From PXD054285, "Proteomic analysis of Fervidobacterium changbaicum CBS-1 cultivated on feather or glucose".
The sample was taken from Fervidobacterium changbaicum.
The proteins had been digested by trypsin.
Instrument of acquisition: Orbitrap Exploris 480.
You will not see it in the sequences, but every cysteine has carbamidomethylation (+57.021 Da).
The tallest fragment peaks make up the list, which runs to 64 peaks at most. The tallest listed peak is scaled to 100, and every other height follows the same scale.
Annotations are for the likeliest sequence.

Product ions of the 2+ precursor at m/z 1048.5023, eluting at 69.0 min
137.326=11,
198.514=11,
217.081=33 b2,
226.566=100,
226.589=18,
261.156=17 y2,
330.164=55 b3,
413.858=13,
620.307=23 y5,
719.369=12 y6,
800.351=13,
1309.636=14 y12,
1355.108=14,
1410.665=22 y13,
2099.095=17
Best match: SELVQETGNFNSAVEVMNK
Match confidence: very likely, 90%
Calculated monoisotopic mass: 2094.9892 Da | Error: +0.4 ppm | Explained intensity: 47% | Order not shown by the fragments: S1-E2, V4-E6, G8-A13, E15-M17, N18-K19